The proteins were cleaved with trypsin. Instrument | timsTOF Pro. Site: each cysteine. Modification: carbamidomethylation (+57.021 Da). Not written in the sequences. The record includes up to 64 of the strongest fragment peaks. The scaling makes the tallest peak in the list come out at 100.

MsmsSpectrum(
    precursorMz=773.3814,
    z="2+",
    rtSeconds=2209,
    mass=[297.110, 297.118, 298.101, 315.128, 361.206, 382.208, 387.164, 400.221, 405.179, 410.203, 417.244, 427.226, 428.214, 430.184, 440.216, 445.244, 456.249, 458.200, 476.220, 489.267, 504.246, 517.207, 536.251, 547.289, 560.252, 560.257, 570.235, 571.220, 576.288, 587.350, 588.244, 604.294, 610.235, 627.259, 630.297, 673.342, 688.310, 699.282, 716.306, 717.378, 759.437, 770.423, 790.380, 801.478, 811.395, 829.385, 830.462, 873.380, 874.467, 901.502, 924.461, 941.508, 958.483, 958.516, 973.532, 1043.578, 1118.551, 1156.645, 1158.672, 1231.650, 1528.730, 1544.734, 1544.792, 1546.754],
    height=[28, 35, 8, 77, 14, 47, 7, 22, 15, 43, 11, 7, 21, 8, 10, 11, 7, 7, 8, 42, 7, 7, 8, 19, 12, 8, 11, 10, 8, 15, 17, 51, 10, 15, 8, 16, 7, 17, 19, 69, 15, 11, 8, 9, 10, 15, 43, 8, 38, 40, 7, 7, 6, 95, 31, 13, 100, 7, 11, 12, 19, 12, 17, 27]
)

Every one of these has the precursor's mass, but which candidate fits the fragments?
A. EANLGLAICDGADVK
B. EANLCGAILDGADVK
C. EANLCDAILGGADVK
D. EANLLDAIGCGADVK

(B)
Matched b and y ion counts: 8 for A, 14 for B, 9 for C and 8 for D.

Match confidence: almost certain
Identified fragments: 297.118: b3-H2O, 298.101: b3-NH3, 315.128: b3, 361.206: y3, 400.221: a4, 410.203: b4-H2O, 428.214: b4, 489.267: y5, 560.252: a5, 570.235: b5-H2O, 571.220: b5-NH3, 588.244: b5, 604.294: y6, 627.259: b6-H2O, 673.342: y13++, 688.310: a7, 699.282: b7-NH3, 716.306: b7, 717.378: y7, 829.385: b8, 830.462: y8, 901.502: y9, 924.461: b9-H2O, 958.516: y10, 1118.551: y11